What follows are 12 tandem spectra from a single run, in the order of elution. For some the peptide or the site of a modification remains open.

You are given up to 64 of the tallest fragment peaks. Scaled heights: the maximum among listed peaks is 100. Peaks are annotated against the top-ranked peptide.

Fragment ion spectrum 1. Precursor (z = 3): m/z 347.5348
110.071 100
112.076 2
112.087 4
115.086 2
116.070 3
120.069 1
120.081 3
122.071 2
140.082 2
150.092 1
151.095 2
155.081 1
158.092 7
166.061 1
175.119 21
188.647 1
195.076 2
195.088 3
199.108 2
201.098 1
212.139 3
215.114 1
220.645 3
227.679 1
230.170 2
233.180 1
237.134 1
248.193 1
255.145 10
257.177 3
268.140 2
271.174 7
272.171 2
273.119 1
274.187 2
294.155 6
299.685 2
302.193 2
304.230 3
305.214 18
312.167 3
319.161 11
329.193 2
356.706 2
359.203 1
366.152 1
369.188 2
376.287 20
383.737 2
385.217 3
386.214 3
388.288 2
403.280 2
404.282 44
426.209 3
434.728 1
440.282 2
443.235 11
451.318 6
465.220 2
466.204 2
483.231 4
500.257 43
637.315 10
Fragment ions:
* 175.12 = y1
* 272.17 = y2
* 329.19 = y3
* 386.21 = y4
* 443.24 = y5
* 500.26 = y6
* 637.32 = y7
* 319.16 = y7^2
* 404.28 = b1
* 271.17 = b2^2
* 299.69 = b3^2
* 356.71 = b5^2
* 385.22 = b6^2
* 158.09 = y1-NH3
* 255.15 = y2-NH3
* 312.17 = y3-NH3
* 369.19 = y4-NH3
* 426.21 = y5-NH3
* 483.23 = y6-NH3
* 376.29 = a1
* 155.08 = internal GP
* 195.09 = internal HG
* 110.07 = imm(H)
* 112.09 = imm(R-NH3)
* 305.21 = whole tag
Best candidate: [+304.2071]-VHGGGGPR (0.99)
Explained intensity: 81%
Source protein: Basement membrane-specific heparan sulfate proteoglycan core protein (HSPG2, P98160)
Specificity: one end was not made by the enzyme

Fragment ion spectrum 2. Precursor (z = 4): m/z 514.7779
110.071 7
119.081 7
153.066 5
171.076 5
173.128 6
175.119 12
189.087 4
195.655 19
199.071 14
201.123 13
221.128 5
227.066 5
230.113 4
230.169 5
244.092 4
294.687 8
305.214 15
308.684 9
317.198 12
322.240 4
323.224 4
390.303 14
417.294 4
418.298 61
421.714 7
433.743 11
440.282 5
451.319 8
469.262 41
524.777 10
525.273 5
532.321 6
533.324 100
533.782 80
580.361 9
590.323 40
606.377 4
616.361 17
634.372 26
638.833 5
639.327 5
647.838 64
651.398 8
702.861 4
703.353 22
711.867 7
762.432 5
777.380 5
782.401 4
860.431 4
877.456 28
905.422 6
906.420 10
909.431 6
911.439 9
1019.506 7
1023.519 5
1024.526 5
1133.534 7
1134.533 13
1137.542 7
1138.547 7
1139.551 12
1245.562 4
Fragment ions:
* 451.32 = y1
* 580.36 = y2
* 651.40 = y3
* 533.32 = b2
* 634.37 = b3
* 762.43 = b4
* 317.20 = y3-H2O^2
* 616.36 = b3-H2O
* 606.38 = a3
* 110.07 = imm(H)
* 305.21 = whole tag
Best candidate: [+304.2071]-DLTQEM[+15.9949]EVHAEK[+304.2071] as its M+2 isotope (0.60)

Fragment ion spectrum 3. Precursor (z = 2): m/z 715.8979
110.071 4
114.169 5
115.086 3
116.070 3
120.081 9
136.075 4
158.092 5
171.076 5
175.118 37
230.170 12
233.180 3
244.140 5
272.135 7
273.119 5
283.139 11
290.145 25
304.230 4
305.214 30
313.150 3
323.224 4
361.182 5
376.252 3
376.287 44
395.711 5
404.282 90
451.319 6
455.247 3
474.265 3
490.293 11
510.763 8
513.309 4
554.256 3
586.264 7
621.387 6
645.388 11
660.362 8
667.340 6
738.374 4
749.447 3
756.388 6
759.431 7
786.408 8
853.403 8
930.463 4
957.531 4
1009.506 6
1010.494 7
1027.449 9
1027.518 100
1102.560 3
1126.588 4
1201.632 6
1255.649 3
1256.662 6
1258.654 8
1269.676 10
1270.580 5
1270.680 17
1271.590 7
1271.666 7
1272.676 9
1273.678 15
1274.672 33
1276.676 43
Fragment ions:
* 175.12 = y1
* 290.15 = y2
* 361.18 = y3
* 474.27 = y4
* 786.41 = y7
* 930.46 = y9
* 1027.52 = y10
* 404.28 = b1
* 645.39 = b4
* 957.53 = b7
* 158.09 = y1-NH3
* 272.14 = y2-H2O
* 273.12 = y2-NH3
* 1009.51 = y10-H2O
* 1010.49 = y10-NH3
* 376.29 = a1
* 313.15 = internal PTN
* 554.26 = internal PGSPTN
* 305.21 = whole tag
Best candidate: [+304.2071]-VPGSPTNLAN[+0.9840]R (0.99)
Explained intensity: 53%
Source protein: Basement membrane-specific heparan sulfate proteoglycan core protein (HSPG2, P98160)

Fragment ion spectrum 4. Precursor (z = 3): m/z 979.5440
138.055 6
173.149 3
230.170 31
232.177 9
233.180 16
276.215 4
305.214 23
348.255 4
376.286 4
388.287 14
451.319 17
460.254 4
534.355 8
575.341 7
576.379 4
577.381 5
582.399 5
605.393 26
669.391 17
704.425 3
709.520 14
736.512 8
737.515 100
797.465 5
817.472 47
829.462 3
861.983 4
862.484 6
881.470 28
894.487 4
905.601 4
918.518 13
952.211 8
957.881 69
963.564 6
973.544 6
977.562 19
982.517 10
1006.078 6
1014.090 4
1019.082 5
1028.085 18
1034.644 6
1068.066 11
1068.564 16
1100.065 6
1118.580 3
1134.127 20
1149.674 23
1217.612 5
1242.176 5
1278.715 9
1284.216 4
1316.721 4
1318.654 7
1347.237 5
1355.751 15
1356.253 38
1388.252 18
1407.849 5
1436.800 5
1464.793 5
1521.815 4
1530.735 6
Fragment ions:
* 451.32 = y1
* 669.39 = y3
* 881.47 = y5
* 982.52 = y6
* 829.46 = y9^2
* 1100.07 = y14^2
* 737.52 = b1
* 905.60 = b3
* 1034.64 = b4
* 1149.67 = b5
* 575.34 = b5^2
* 1278.72 = b6
* 1464.79 = b7
* 1521.82 = b8
* 977.56 = b9^2
* 1028.09 = b10^2
* 1134.13 = b12^2
* 534.36 = y2-CH4SO
* 605.39 = y3-CH4SO
* 817.47 = y5-CH4SO
* 918.52 = y6-CH4SO
* 1407.85 = y8-CH4SO
* 797.47 = y9-CH4SO^2
* 1068.07 = y14-CH4SO^2
* 1019.08 = b10-H2O^2
* 709.52 = a1
* 1436.80 = a7
* 957.88 = precursor-CH4SO^3
* 973.54 = precursor-NH3^3
* 305.21 = whole tag
* 1068.56 = y14-CH4SO^2 iso1
Best candidate: [+304.2071]-K[+304.2071]PAEDEWGK[+304.2071]TPDAM[+15.9949]K[+304.2071] as its M+1 isotope (0.99)
Explained intensity: 67%
Source protein: Ferritin light chain (FTL, P02792)

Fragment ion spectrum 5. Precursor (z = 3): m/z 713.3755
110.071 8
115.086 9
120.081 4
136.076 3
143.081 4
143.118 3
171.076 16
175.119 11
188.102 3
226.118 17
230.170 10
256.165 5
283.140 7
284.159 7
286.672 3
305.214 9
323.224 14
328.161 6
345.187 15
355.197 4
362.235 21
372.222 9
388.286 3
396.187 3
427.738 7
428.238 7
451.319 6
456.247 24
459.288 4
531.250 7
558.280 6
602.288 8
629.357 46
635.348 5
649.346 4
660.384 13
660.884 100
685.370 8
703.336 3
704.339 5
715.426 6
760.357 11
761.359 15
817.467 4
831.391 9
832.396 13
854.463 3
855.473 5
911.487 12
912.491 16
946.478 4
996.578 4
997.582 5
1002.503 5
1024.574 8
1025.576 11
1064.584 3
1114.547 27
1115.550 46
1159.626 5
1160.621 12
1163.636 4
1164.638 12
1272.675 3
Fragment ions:
* 175.12 = y1
* 345.19 = y3
* 531.25 = y5
* 602.29 = y6
* 703.34 = y7
* 760.36 = y8
* 831.39 = y9
* 1114.55 = y12
* 362.24 = b1
* 459.29 = b2
* 629.36 = b4
* 854.46 = b6
* 911.49 = b7
* 1024.57 = b8
* 328.16 = y3-NH3
* 996.58 = a8
* 283.14 = internal GPQ
* 284.16 = internal GLP[+15.9949]
* 355.20 = internal P[+15.9949]GLA
* 396.19 = internal P[+15.9949]GPQ
* 305.21 = whole tag
* 997.58 = a8 iso1
Best candidate: [+304.2071]-GPP[+15.9949]GPQGLP[+15.9949]GLAGTAGEP[+15.9949]GR (0.75)

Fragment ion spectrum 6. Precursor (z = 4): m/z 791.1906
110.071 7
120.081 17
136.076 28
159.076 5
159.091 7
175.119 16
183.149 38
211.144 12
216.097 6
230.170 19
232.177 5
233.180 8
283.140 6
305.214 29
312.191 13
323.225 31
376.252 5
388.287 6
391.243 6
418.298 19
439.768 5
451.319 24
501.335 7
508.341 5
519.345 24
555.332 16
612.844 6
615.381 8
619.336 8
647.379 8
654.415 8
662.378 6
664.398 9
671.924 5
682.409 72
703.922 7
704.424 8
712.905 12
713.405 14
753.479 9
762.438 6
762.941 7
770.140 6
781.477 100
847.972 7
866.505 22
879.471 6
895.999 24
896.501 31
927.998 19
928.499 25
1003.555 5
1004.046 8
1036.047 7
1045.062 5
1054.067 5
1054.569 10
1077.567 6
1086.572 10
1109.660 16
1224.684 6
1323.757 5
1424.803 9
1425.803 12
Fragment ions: no assignments
Best candidate: not identified

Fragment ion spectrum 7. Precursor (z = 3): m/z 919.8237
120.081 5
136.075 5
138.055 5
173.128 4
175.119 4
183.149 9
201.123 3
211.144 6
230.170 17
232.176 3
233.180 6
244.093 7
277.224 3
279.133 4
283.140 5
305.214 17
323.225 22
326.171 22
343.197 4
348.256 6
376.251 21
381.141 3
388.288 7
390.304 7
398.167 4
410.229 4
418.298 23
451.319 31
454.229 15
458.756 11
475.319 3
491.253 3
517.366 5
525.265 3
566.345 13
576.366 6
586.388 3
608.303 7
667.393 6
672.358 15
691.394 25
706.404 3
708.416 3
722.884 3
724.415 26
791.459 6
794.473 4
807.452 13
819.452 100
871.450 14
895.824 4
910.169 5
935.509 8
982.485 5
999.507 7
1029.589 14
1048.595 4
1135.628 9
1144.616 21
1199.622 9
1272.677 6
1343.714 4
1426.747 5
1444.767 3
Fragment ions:
* 451.32 = y1
* 566.35 = y2
* 667.39 = y3
* 724.42 = y4
* 871.45 = y5
* 999.51 = y6
* 1199.62 = y8
* 418.30 = b1
* 475.32 = b2
* 576.37 = b3
* 691.39 = b4
* 819.45 = b5
* 1029.59 = b7
* 1144.62 = b8
* 1272.68 = b9
* 1343.71 = b10
* 1444.77 = b11
* 706.40 = y4-H2O
* 807.45 = y5-CH4SO
* 935.51 = y6-CH4SO
* 982.49 = y6-NH3
* 491.25 = y6-H2O^2
* 1048.60 = y7-CH4SO
* 1135.63 = y8-CH4SO
* 1426.75 = b11-H2O
* 390.30 = a1
* 791.46 = a5
* 173.13 = internal IS-CO
* 183.15 = internal PL-CO
* 201.12 = internal IS
* 211.14 = internal PL
* 244.09 = internal DQ
* 326.17 = internal PLD
* 454.23 = internal DQPL
* 525.27 = internal PLDQA
* 305.21 = whole tag
Best candidate: [+304.2071]-LGTDQPLDQATISLQM[+15.9949]GTN[+0.9840]K[+304.2071] as its M+1 isotope (0.90)
Explained intensity: 71%
Source protein: Calponin-1 (CNN1, P51911)

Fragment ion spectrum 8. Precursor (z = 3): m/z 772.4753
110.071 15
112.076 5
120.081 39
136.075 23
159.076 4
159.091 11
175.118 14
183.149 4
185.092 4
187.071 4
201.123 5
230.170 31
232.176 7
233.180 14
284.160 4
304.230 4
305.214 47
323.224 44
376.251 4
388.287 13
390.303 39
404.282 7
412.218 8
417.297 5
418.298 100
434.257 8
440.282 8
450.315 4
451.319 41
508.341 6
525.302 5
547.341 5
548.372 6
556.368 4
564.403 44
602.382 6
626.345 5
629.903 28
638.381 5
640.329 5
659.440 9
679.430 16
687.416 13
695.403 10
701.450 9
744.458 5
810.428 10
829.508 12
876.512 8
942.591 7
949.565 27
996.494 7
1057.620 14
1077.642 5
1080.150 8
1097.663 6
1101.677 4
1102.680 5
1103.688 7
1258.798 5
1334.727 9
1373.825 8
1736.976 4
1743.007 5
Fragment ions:
* 451.32 = y1
* 564.40 = y2
* 679.43 = y3
* 556.37 = y4^2
* 1258.80 = y5
* 629.90 = y5^2
* 1373.83 = y6
* 687.42 = y6^2
* 949.57 = y11^2
* 418.30 = b1
* 602.38 = b3
* 701.45 = b4
* 829.51 = b5
* 942.59 = b6
* 1057.62 = b7
* 876.51 = b10^2
* 390.30 = a1
* 185.09 = internal PS
* 284.16 = internal PSV
* 412.22 = internal PSVQ
* 525.30 = internal PSVQI
* 640.33 = internal PSVQIN[+0.9840]
* 695.40 = internal N[+0.9840]FK[+304.2071]
* 810.43 = internal N[+0.9840]FK[+304.2071]D
* 120.08 = imm(F)
* 305.21 = whole tag
Best candidate: [+304.2071]-IPSVQIN[+0.9840]FK[+304.2071]DLK[+304.2071] (0.99)
Explained intensity: 60%
Source protein: Apolipoprotein B-100 (APOB, P04114)

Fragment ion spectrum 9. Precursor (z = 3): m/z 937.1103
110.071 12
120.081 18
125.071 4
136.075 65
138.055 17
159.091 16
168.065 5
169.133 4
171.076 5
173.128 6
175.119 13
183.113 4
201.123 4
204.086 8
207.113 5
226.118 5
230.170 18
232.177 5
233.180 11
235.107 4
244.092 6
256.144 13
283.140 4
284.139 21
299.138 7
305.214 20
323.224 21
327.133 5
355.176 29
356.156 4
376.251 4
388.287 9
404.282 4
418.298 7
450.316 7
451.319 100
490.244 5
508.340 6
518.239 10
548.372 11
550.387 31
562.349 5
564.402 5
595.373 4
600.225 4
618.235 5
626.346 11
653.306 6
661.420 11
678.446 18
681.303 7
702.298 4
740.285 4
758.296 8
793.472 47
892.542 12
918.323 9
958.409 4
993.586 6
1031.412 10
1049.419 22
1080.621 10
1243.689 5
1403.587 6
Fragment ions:
* 451.32 = y1
* 550.39 = y2
* 678.45 = y3
* 793.47 = y4
* 892.54 = y5
* 993.59 = y6
* 1080.62 = y7
* 1243.69 = y8
* 618.24 = b7
* 1049.42 = b11
* 1403.59 = b14
* 661.42 = y3-NH3
* 356.16 = b5-H2O
* 600.23 = b7-H2O
* 758.30 = b9-H2O
* 918.32 = b10-H2O
* 1031.41 = b11-H2O
* 173.13 = internal TV-CO
* 183.11 = internal TV-H2O
* 201.12 = internal TV
* 207.11 = internal AY-CO
* 235.11 = internal AY
* 244.09 = internal DQ
* 256.14 = internal PW-CO
* 284.14 = internal PW
* 299.14 = internal YY-CO
* 327.13 = internal YY
* 355.18 = internal PWA
* 518.24 = internal PWAY
* 681.30 = internal PWAYY
* 136.08 = imm(Y)
* 159.09 = imm(W)
* 305.21 = whole tag
Best candidate: SGAGTEDSAC[+57.0215]IPWAYYSTVDQVK[+304.2071] (0.99)
Explained intensity: 68%
Source protein: Ceruloplasmin (CP, P00450)

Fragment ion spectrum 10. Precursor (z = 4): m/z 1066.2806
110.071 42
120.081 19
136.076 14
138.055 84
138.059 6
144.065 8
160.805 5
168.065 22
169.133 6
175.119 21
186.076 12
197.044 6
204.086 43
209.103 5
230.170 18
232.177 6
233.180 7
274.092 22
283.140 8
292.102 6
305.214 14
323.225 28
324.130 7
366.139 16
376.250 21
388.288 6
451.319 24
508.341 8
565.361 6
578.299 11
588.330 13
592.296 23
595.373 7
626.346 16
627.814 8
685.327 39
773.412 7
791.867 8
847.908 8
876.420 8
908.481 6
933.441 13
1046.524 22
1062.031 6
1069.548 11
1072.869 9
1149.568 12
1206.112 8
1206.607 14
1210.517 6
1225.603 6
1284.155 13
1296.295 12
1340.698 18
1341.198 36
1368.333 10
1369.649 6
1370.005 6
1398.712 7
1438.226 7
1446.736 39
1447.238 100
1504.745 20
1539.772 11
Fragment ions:
* 175.12 = y1
* 1069.55 = y18^2
* 1149.57 = y19^2
* 1206.11 = y20^2
* 1284.16 = y22^2
* 1340.70 = y23^2
* 1446.74 = y25^2
* 1539.77 = y27^2
* 376.25 = b1
* 588.33 = b3
* 773.41 = b6
* 933.44 = b7
* 1046.52 = b8
* 592.30 = b9^2
* 627.81 = b10^2
* 1369.65 = b11
* 685.33 = b11^2
* 847.91 = b14^2
* 876.42 = b15^2
* 1438.23 = y25-NH3^2
* 324.13 = internal HAD
* 110.07 = imm(H)
* 305.21 = whole tag
* 1206.61 = y20^2 iso1
* 1341.20 = y23^2 iso1
* 1447.24 = y25^2 iso1
Best candidate: [+304.2071]-APDAGGC[+57.0215]LHADPDLGVLC[+57.0215]PTGC[+57.0215]QLQ[+0.9840]EALLQQERPIR as its M+1 isotope (0.45); alternatively [+304.2071]-APDAGGC[+57.0215]LHADPDLGVLC[+57.0215]PTGC[+57.0215]Q[+0.9840]LQEALLQQERPIR as its M+1 isotope (0.40)
Source protein: Fibrinogen beta chain (FGB, P02675)

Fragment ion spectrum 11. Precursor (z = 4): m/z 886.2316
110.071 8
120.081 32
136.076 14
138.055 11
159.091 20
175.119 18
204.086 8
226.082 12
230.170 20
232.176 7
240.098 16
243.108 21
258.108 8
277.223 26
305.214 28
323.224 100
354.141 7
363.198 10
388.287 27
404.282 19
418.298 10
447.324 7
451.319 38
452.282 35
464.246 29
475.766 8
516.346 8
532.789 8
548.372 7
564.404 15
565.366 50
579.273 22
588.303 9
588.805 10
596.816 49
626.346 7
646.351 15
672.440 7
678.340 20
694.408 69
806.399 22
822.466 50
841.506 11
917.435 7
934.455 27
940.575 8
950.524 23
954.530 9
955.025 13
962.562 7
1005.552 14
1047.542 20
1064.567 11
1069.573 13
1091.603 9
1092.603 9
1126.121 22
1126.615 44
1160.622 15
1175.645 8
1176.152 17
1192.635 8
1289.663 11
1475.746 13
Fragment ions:
* 175.12 = y1
* 363.20 = y3
* 464.25 = y4
* 579.27 = y5
* 678.34 = y6
* 806.40 = y7
* 934.46 = y8
* 1047.54 = y9
* 1160.62 = y10
* 1289.66 = y11
* 1475.75 = y12
* 954.53 = y13^2
* 1069.57 = y15^2
* 1126.12 = y16^2
* 1175.65 = y17^2
* 452.28 = b1
* 565.37 = b2
* 694.41 = b3
* 822.47 = b4
* 950.52 = b5
* 1064.57 = b6
* 1192.64 = b7
* 917.44 = y8-NH3
* 240.10 = internal EQ-H2O
* 243.11 = internal QN
* 258.11 = internal EQ
* 120.08 = imm(F)
* 159.09 = imm(W)
* 305.21 = whole tag
* 955.03 = y13^2 iso1
* 1126.62 = y16^2 iso1
* 1176.15 = y17^2 iso1
Best candidate: [+304.2071]-FLEQQNQVLQ[+0.9840]TK[+304.2071]WELLQQVDTSTR (0.90)
Explained intensity: 58%
Source protein: Keratin, type II cytoskeletal 1 (KRT1, P04264)

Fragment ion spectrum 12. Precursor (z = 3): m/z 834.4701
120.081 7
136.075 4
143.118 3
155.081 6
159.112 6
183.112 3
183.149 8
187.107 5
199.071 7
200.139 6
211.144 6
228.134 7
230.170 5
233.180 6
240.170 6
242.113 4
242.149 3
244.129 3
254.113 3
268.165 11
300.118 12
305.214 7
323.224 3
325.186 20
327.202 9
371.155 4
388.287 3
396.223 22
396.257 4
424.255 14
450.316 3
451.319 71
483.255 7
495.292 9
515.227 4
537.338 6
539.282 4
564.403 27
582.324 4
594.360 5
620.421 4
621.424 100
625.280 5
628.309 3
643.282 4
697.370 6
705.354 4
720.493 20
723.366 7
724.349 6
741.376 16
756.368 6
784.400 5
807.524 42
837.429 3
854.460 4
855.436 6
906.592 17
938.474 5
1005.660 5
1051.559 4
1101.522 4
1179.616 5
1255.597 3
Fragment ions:
* 451.32 = y1
* 564.40 = y2
* 621.42 = y3
* 720.49 = y4
* 807.52 = y5
* 906.59 = y6
* 1005.66 = y7
* 741.38 = b7
* 854.46 = b8
* 1101.52 = b10
* 1255.60 = b12
* 199.07 = b2-H2O
* 300.12 = b3-H2O
* 625.28 = b6-NH3
* 723.37 = b7-H2O
* 724.35 = b7-NH3
* 837.43 = b8-NH3
* 155.08 = internal PG
* 159.11 = internal VS-CO
* 183.15 = internal PL-CO
* 187.11 = internal VS
* 200.14 = internal LN-CO
* 211.14 = internal PL
* 228.13 = internal LN
* 242.11 = internal SPG
* 242.15 = internal IQ
* 244.13 = internal SVG
* 268.17 = internal PGI
* 325.19 = internal PLN
* 327.20 = internal LNV
* 396.22 = internal PGIQ
* 424.26 = internal PLNV
* 495.29 = internal PGIQV
* 537.34 = internal PLNVL
* 594.36 = internal PGIQVV
* 697.37 = internal PLNVLC[+57.0215]
* 305.21 = whole tag
Best candidate: DTTPLNVLC[+57.0215]SPGIQVVSVGIK[+304.2071] (0.99)
Explained intensity: 81%
Source protein: Collagen alpha-1(VI) chain (COL6A1, P12109)

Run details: Organism(s): Homo sapiens. Digestion of the proteins employed trypsin. The mass spectrometer used was Orbitrap Exploris 480, with HCD as the fragmentation method.